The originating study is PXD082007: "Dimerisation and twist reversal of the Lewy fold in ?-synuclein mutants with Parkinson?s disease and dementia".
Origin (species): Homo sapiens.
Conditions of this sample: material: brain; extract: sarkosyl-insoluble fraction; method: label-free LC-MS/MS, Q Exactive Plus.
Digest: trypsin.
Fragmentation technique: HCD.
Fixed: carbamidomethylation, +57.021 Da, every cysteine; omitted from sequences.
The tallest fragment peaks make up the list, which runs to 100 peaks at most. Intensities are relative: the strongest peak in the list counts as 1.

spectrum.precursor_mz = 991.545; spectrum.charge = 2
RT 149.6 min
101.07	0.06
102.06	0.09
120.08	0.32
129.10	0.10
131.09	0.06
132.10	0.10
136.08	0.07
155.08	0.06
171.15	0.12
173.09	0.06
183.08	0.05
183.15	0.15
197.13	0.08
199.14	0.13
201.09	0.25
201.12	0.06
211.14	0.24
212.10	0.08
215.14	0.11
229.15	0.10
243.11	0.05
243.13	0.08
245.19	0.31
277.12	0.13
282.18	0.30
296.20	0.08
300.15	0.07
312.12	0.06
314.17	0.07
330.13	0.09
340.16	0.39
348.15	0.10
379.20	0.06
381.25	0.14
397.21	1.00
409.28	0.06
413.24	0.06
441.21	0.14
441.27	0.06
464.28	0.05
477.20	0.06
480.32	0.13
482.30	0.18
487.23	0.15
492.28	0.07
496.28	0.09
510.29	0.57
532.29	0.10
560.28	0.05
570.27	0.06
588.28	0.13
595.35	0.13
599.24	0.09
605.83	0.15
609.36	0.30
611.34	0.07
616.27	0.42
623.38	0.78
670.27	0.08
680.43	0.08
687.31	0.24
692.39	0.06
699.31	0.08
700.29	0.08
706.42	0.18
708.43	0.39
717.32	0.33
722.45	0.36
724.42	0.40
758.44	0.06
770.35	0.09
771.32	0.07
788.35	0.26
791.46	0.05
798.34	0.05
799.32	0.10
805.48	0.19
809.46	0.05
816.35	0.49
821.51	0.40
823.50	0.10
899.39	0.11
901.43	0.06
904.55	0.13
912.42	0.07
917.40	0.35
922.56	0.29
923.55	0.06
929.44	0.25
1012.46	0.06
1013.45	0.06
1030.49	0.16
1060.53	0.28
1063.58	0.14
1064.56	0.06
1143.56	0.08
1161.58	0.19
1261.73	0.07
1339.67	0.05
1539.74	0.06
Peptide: VVPLADIITPNQFEAELL
Confidence in the match: near certain, 99%
Mods: none | Cleavages seen: 10 of 17 | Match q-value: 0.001 | Organism: Homo sapiens
Fragment assignments:
132.10 → y1
245.19 → y2
1060.53 → y9
1161.58 → y10
199.14 → b2
296.20 → b3
409.28 → b4
480.32 → b5
595.35 → b6
708.43 → b7
821.51 → b8
922.56 → b9
1143.56 → y10-H2O
904.55 → b9-H2O
171.15 → a2
680.43 → a7
282.18 → int(PLA)
300.15 → int(LAD)
312.12 → int(EAE-H2O)
314.17 → int(AEL)
330.13 → int(EAE)
340.16 → int(PNQ)
348.15 → int(FEA)
381.25 → int(VPLA)
397.21 → int(PLAD)
413.24 → int(LADI)
441.21 → int(TPNQ)
477.20 → int(FEAE)
487.23 → int(PNQF)
510.29 → int(PLADI)
616.27 → int(PNQFE)
623.38 → int(PLADII)
687.31 → int(PNQFEA)
101.07 → imm(Q)
102.06 → imm(E)
120.08 → imm(F)